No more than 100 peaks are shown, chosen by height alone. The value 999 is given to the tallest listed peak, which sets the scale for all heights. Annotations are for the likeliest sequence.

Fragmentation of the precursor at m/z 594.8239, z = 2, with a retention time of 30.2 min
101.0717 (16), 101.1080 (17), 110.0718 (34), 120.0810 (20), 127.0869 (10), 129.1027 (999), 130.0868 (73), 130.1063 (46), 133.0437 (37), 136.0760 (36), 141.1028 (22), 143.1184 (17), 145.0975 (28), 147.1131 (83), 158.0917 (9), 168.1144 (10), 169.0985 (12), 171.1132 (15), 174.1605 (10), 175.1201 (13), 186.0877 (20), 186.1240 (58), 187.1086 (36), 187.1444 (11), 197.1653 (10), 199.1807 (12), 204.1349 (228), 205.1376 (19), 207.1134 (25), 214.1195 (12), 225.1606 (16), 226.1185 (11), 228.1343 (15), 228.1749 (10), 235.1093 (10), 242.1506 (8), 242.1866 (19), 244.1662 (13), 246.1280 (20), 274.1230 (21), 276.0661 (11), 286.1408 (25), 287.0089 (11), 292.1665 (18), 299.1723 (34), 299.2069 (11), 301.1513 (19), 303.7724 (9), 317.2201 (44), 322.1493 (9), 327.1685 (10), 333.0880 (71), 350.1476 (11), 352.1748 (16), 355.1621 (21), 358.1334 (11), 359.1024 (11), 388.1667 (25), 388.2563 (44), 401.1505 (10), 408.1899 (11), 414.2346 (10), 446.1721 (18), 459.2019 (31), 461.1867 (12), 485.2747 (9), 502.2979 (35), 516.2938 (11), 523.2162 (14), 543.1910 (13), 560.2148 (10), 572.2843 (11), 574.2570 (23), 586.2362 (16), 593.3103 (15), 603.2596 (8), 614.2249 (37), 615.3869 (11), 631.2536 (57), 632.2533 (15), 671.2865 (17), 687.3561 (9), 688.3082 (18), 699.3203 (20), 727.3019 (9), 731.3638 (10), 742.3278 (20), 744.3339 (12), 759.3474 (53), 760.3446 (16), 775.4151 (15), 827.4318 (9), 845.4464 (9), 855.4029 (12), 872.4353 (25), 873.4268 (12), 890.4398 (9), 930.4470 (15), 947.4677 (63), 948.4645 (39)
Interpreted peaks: 101.1080 (imm(K)); 129.1027 (y(1)-H2O); 130.0868 (y(1)-NH3); 130.1063 (y(1)-H2O isotope); 133.0437 (imm(C(cam))); 147.1131 (y(1)); 186.1240 (y(2)-H2O); 187.1086 (y(2)-NH3); 204.1349 (y(2)); 205.1376 (y(2) isotope); 225.1606 (b(2)-NH3); 242.1506 (int AIG); 242.1866 (b(2)); 299.1723 (int LNA); 299.2069 (b(3)); 301.1513 (int KGD); 317.2201 (y(3)); 333.0880 (int GDC[Carbamidomethyl]); 388.1667 (int C[Carbamidomethyl]LN); 388.2563 (y(4)); 414.2346 (b(4)); 446.1721 (int GDC[Carbamidomethyl]L); 459.2019 (int C[Carbamidomethyl]LNA); 485.2747 (y(5)-NH3); 502.2979 (y(5)); 574.2570 (b(5)); 615.3869 (y(6)); 687.3561 (b(6)); 775.4151 (y(7)); 855.4029 (b(8)-NH3); 872.4353 (b(8)); 873.4268 (y(8)-NH3); 890.4398 (y(8)); 930.4470 (y(9)-NH3); 947.4677 (y(9)); 948.4645 (y(9) isotope)
ID: IKGDC[Carbamidomethyl]LNAIGK
How sure: 99%
Modifications: carbamidomethylation on C5
Theoretical neutral mass: 1187.6332 Da
Share of listed intensity explained: 68%
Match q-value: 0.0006
Order not fixed by the main ion series: I1-K2

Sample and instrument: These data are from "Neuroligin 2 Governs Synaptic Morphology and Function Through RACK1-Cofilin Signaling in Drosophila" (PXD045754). The sample was prepared from Drosophila melanogaster. Conditions of this sample: extract: affinity pull-down. Protease: trypsin. How were the spectra acquired? On Q Exactive, using HCD.